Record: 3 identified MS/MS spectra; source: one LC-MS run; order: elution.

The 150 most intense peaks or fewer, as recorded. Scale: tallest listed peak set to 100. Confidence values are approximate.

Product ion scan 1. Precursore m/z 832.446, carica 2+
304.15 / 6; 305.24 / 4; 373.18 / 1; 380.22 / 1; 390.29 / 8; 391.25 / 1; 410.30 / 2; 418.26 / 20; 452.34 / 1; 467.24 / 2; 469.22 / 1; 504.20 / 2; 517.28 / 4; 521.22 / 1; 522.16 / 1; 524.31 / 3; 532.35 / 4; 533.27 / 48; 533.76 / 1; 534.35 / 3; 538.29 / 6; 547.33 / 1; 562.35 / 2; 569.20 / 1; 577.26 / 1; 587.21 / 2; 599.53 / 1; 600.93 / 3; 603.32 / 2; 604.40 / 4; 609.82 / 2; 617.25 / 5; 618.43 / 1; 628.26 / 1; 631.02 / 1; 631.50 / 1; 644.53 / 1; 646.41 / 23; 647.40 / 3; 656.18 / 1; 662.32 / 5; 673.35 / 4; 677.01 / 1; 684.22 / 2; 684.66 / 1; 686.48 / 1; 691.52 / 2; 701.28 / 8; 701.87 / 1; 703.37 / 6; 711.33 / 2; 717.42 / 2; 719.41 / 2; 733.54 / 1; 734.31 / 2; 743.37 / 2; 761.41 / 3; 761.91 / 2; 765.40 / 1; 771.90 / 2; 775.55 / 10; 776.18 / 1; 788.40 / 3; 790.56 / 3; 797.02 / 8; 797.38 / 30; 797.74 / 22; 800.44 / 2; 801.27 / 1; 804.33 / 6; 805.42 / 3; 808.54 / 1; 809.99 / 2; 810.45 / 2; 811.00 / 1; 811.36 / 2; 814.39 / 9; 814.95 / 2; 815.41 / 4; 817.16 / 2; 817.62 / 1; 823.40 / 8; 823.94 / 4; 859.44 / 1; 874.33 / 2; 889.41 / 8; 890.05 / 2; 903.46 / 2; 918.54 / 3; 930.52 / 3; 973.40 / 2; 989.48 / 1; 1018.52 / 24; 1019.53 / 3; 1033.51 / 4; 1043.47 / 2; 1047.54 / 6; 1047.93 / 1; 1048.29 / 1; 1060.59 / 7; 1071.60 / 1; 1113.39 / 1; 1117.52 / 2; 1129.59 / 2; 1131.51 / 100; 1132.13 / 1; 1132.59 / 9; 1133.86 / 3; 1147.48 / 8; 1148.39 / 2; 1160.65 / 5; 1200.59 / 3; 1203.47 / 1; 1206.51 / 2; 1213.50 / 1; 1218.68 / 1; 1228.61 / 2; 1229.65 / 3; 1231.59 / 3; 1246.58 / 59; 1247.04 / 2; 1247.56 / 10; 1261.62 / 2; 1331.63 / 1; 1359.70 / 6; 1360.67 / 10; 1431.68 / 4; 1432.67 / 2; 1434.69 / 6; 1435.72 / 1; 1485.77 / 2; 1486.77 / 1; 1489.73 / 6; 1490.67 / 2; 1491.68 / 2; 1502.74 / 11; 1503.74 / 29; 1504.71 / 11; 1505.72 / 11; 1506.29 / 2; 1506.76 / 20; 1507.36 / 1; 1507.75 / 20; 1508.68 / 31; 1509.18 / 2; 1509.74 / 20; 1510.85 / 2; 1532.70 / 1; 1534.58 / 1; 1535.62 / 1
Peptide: (+304.21)-IDASVQELAEER
Confidence in the match: very high, 99%
Explained intensity: 36%
Explained peaks: 304.15 -> y2, 617.25 -> y5, 874.33 -> y7, 1060.59 -> y9, 1131.51 -> y10, 1246.58 -> y11, 418.26 -> b1, 533.27 -> b2, 604.40 -> b3, 790.56 -> b5, 918.54 -> b6, 1047.54 -> b7, 1160.65 -> b8, 1231.59 -> b9, 1360.67 -> b10, 1489.73 -> b11, 673.35 -> b4-18, 390.29 -> a1, 823.40 -> parent-18^2+, 618.43 -> y5 13C, 1490.67 -> b11 13C

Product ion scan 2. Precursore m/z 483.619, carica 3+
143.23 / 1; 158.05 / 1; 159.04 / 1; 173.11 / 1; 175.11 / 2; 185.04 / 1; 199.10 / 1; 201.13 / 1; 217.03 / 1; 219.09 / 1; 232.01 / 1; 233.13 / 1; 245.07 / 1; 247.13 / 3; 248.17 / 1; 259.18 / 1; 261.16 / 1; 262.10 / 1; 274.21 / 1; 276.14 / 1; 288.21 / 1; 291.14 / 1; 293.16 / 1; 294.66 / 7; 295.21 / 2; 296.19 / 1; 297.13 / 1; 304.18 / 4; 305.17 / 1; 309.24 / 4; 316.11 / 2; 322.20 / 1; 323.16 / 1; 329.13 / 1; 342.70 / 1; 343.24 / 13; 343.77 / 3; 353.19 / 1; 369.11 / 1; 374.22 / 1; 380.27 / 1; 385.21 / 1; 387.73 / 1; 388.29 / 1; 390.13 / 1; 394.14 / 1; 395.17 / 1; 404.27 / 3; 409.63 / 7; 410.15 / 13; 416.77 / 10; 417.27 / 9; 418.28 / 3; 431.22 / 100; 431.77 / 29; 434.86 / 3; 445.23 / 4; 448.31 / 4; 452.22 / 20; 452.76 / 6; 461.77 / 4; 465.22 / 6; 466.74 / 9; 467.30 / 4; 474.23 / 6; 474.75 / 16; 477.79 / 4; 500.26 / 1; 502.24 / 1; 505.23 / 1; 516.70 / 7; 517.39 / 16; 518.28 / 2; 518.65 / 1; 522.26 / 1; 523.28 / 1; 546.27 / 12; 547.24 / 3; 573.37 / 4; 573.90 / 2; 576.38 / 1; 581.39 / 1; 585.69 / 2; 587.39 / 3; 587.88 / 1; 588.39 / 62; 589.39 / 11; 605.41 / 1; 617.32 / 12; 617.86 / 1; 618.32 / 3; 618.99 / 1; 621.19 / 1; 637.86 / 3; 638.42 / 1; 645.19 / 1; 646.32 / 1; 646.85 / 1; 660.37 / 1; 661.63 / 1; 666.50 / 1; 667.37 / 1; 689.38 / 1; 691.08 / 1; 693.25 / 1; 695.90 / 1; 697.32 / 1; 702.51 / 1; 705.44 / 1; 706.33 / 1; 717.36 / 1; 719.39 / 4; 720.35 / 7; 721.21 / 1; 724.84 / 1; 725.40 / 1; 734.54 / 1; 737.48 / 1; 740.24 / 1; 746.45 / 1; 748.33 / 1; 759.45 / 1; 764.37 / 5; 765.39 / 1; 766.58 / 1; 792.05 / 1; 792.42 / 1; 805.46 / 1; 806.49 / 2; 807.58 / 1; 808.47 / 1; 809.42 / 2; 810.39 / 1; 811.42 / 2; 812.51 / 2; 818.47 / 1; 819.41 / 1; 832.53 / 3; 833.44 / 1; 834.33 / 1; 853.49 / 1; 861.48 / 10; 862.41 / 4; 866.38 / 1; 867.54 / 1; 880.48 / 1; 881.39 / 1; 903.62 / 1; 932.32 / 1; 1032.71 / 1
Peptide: (+304.21)-VIAPFAELER
Confidence in the match: very high, 99%
Explained intensity: 60%
Explained peaks: 304.18 -> y2, 417.27 -> y3, 546.27 -> y4, 617.32 -> y5, 309.24 -> y5^2+, 764.37 -> y6, 861.48 -> y7, 431.22 -> y7^2+, 466.74 -> y8^2+, 404.27 -> b1, 517.39 -> b2, 588.39 -> b3, 343.24 -> b4^2+, 832.53 -> b5, 416.77 -> b5^2+, 452.22 -> b6^2+, 516.70 -> b7^2+, 573.37 -> b8^2+, 637.86 -> b9^2+, 418.28 -> y3 13C, 518.28 -> b2 13C, 547.24 -> y4 13C, 589.39 -> b3 13C, 765.39 -> y6 13C, 833.44 -> b5 13C, 862.41 -> y7 13C

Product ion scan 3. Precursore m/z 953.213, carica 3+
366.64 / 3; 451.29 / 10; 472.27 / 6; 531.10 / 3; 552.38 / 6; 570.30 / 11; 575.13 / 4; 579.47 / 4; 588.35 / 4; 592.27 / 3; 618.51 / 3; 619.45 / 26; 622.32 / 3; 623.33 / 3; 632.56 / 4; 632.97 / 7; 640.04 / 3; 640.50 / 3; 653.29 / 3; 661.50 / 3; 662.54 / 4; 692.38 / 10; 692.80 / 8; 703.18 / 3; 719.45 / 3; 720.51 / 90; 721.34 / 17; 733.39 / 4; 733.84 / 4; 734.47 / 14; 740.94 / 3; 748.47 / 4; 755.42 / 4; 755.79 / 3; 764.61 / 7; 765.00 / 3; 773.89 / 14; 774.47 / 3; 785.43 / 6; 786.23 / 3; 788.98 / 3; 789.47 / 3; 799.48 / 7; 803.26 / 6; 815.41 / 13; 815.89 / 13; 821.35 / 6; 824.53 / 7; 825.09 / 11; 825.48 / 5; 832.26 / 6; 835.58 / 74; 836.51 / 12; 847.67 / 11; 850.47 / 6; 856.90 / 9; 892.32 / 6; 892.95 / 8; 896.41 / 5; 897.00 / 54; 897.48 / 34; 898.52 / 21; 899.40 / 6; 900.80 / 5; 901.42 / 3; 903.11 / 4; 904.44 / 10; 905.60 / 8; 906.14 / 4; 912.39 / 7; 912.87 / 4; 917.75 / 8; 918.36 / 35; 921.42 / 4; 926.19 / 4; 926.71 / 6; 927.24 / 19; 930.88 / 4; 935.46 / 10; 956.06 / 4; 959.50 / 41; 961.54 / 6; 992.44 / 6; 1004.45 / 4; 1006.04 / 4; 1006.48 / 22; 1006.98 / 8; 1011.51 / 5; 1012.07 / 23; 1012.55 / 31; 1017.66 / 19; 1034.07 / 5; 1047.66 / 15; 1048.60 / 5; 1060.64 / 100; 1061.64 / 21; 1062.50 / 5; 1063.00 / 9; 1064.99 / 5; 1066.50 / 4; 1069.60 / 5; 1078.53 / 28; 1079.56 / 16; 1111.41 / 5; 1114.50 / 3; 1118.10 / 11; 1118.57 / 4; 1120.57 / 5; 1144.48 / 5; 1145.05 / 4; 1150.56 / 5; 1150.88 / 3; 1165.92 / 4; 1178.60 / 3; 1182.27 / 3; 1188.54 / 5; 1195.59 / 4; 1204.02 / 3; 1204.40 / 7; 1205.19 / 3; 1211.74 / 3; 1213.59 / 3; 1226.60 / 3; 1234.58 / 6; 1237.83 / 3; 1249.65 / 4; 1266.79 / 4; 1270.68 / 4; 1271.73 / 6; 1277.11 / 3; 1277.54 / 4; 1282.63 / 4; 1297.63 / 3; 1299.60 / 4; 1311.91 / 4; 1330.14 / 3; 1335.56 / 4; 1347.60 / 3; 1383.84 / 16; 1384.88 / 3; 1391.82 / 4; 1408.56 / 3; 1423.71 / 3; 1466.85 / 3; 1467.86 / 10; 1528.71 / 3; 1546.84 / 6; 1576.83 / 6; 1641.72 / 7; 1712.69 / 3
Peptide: (+304.21)-VEQAATGVPIIYTYVLDPATK(+304.21)
Confidence in the match: very high, 99%
Explained intensity: 38%
Explained peaks: 451.29 -> y1, 552.38 -> y2, 720.51 -> y4, 835.58 -> y5, 1047.66 -> y7, 661.50 -> b3, 904.44 -> b6, 961.54 -> b7, 1060.64 -> b8, 1270.68 -> b10, 1383.84 -> b11, 692.38 -> b11^2+, 1546.84 -> b12, 773.89 -> b12^2+, 1012.55 -> b16^2+, 1118.10 -> b18^2+, 815.41 -> b13-18^2+, 897.00 -> b14-18^2+, 721.34 -> y4 13C, 836.51 -> y5 13C, 1048.60 -> y7 13C, 1061.64 -> b8 13C, 1384.88 -> b11 13C

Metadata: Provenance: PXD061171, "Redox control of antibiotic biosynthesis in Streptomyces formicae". The specimen is from Streptomyces formicae. Experimental condition: material: whole-cell biomass; medium: SFM agar; time: 5 days growth. Digest: trypsin. Which instrument and fragmentation? Orbitrap Eclipse and CID. MS2 resolution: low (0.5 m/z tolerance).